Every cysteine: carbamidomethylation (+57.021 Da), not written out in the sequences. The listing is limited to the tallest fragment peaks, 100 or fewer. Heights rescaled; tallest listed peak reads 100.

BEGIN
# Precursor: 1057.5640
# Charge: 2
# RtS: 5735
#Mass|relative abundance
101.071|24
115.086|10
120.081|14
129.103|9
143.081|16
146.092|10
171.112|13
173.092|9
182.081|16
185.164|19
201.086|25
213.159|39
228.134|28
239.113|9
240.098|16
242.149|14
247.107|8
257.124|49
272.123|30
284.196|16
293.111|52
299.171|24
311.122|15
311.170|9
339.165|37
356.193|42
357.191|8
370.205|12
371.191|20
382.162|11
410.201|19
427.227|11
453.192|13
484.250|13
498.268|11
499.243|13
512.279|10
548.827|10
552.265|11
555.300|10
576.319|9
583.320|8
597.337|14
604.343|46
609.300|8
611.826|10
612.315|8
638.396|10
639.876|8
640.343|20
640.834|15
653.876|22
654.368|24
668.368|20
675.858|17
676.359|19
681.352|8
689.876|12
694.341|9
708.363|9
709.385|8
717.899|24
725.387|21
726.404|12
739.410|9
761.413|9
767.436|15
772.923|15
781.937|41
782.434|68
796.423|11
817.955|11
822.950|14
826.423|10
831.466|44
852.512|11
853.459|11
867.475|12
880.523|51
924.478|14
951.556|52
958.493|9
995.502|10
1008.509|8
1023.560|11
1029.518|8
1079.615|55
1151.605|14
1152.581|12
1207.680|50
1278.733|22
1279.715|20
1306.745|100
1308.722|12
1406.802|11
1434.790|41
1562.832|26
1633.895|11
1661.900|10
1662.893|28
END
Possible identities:
1. VLAPTRELAQQVQQVAAEY [very high, 99%]
Modifications: none
Monoisotopic mass: 2113.1168 Da
Bonds covered: 15 of 18
Protein match: Probable ATP-dependent RNA helicase DDX5 (DDX5, P17844)
Location: 172-190
Organism: Homo sapiens
Labelled peaks: 1306.75 b12; 782.43 b14²⁺ M+1; 1079.62 b10; 951.56 b9; 293.11 y2-H2O; 880.52 b8; 1207.68 b11; 257.12 internal-QQ; 604.34 b11²⁺; 831.47 b15²⁺; 356.19 internal-QQV; 1434.79 b13; 781.94 b14²⁺; 213.16 b2; 272.12 internal-AAE; 228.13 internal-QV; 201.09 internal-AE; 717.90 b13²⁺; 101.07 immonium Q; 299.17 internal-QVA; 653.88 b12²⁺; 668.37 internal-PTRELA; 371.19 internal-VAAE; 185.16 a2; 143.08 internal-AA; 284.20 b3; 182.08 y1; 311.12 y2; 772.92 b14-H2O²⁺; 767.44 b7; 822.95 b15-NH3²⁺; 242.15 internal-VAA; 597.34 internal-PTREL; 484.25 internal-PTRE; 171.11 internal-VA; 453.19 y4; 370.21 internal-QVAA; 552.27 y5; 427.23 internal-AQQV; 382.16 y3; 1406.80 a13; 638.40 b6; 115.09 internal-AA-CO; 173.09 internal-AE-CO; 709.39 b13-NH3²⁺

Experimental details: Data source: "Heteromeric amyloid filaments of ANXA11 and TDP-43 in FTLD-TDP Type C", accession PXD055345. The sample under study is from Homo sapiens. Cleavage enzyme: chymotrypsin. Which instrument and fragmentation? Q Exactive Plus and HCD.